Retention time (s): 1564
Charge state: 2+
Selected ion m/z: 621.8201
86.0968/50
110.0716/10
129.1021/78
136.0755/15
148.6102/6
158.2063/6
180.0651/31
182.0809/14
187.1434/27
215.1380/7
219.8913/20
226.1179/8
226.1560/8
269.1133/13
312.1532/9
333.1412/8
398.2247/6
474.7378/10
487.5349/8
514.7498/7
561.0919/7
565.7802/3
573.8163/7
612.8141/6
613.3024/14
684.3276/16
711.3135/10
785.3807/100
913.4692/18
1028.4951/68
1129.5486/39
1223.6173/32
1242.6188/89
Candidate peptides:
1) ITDKTARTSSY: 99%
Mods: none; Calculated mass: 1241.6252 Da; Mass error: +0.4 ppm; Bond coverage: 8 of 10; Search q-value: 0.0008; Source protein: Histone-lysine N-methyltransferase NSD2 (NSD2, O96028); Location: 562-572; Species: Homo sapiens; Neutral mass: 1241.626 Da
Annotated peaks: {"785.3807": "y7", "1028.4951": "y9", "86.0968": "imm(L/I)", "1129.5486": "y10", "187.1434": "a2", "913.4692": "y8", "684.3276": "y6", "136.0755": "imm(Y)", "613.3024": "y5", "182.0809": "y1", "269.1133": "y2", "312.1532": "b3-H2O", "215.1380": "b2", "514.7498": "y9++", "612.8141": "parent-H2O++"}

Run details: The sample comes from Homo sapiens. Sample details: extract: MHC class I immunoprecipitated peptides. Digestion protocol: none (no protease). Note that the instrument was orbitrap.